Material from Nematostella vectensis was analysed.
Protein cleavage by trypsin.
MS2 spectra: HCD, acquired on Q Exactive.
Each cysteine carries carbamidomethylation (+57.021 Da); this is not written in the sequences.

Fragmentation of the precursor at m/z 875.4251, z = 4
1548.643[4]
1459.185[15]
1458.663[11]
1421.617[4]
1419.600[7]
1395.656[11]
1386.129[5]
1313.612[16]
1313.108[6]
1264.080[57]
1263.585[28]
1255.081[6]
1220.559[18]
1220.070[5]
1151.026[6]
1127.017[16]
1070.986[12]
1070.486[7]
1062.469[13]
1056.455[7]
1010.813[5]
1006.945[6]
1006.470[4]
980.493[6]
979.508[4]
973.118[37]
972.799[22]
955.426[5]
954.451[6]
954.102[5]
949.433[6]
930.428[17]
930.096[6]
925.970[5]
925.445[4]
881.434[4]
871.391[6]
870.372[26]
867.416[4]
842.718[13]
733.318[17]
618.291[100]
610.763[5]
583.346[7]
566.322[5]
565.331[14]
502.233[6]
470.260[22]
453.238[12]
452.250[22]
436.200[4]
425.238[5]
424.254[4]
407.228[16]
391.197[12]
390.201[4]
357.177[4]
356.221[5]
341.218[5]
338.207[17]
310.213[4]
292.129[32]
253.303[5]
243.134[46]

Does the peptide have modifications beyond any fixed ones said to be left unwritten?
No, none.

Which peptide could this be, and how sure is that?
ELLNIGAYVSWIQDHLVQAEYWHDPMNEK (confidence 99%)

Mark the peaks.
mz,ion
390.20,y(3)
618.29,y(5)
733.32,y(6)
870.37,y(7)
1056.46,y(8)
1419.60,y(11)
1006.47,y(16)^2+
1070.49,y(17)^2+
1127.02,y(18)^2+
1220.07,y(19)^2+
1263.59,y(20)^2+
842.72,y(20)^3+
1313.11,y(21)^2+
930.10,y(22)^3+
1458.66,y(24)^2+
972.80,y(24)^3+
243.13,b(2)
356.22,b(3)
470.26,b(4)
583.35,b(5)
871.39,y(14)-H2O^2+
1255.08,y(20)-NH3^2+
1386.13,y(22)-NH3^2+
338.21,b(3)-H2O
452.25,b(4)-H2O
453.24,b(4)-NH3
565.33,b(5)-H2O
566.32,b(5)-NH3
292.13,int. GAY
341.22,int. LLN
357.18,int. IQD
391.20,int. GAYV
930.43,y(22)^3+ isotope
1070.99,y(17)^2+ isotope
1264.08,y(20)^2+ isotope
1313.61,y(21)^2+ isotope